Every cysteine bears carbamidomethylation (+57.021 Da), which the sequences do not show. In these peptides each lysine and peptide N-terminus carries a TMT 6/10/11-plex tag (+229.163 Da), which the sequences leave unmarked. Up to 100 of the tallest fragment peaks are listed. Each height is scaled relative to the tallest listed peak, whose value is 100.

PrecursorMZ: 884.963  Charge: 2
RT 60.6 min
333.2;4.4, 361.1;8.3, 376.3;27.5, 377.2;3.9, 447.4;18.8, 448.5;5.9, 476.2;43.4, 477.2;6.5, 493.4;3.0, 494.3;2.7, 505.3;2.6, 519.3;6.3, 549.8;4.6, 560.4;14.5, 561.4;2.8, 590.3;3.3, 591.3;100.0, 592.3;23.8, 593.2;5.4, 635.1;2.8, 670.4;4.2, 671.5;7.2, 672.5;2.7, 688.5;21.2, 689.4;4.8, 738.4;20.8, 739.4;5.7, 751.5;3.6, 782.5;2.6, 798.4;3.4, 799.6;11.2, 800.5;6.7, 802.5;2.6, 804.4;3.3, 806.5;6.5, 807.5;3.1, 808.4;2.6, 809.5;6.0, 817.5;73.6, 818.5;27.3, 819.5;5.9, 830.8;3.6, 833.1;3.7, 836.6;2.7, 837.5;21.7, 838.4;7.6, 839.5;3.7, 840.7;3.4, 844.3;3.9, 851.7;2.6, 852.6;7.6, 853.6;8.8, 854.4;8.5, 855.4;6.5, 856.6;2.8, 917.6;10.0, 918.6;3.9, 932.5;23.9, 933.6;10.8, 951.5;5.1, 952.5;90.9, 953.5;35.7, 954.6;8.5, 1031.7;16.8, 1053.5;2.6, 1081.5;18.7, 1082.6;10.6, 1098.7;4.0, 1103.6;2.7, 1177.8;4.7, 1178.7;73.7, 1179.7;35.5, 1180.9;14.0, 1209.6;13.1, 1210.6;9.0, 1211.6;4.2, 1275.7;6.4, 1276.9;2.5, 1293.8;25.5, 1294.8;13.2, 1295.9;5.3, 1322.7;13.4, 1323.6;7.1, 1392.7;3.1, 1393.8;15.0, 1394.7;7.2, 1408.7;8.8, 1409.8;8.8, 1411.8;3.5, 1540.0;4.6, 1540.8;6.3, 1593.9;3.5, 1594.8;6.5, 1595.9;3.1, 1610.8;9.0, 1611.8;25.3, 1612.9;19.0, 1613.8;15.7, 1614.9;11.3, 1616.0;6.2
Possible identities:
#1 MDDFVDEQLAK (0.99)
Monoisotopic mass: 1767.9119 Da | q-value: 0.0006 | Source protein: GMP synthase (glutamine-hydrolyzing) (PECAL_2P03270, A0A8J2S838) | Taxon: Pelagomonas calceolata | Precursor neutral mass: 1767.911 Da
Peak assignments:
a1: 333.2
b1: 361.1
y1: 376.3
y1+i: 377.2
y2: 447.4
y2+i: 448.5
b2: 476.2
b2+i: 477.2
y3: 560.4
y3+i: 561.4
b3: 591.3
b3+i: 592.3
y4-H2O: 670.4
y4-NH3: 671.5
y4-NH3+i: 672.5
y4: 688.5
y4+i: 689.4
b4: 738.4
b4+i: 739.4
y5-H2O: 799.6
a5: 809.5
y5: 817.5
y5+i: 818.5
b5: 837.5
b5+i: 838.4
y6: 932.5
y6+i: 933.6
b6: 952.5
b6+i: 953.5
y7: 1031.7
a7: 1053.5
b7: 1081.5
b7+i: 1082.6
y8: 1178.7
y8+i: 1179.7
b8: 1209.6
b8+i: 1210.6
y9-H2O: 1275.7
y9-H2O+i: 1276.9
y9: 1293.8
y9+i: 1294.8
b9: 1322.7
b9+i: 1323.6
b10: 1393.8
b10+i: 1394.7
y10: 1408.7
y10+i: 1409.8

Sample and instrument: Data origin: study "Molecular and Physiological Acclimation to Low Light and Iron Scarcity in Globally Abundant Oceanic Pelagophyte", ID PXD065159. Origin (species): Pelagomonas calceolata. Cleaved with trypsin. The mass spectrometer used was LTQ Orbitrap Velos, with CID as the fragmentation method. MS2 resolution: low (0.5 m/z tolerance).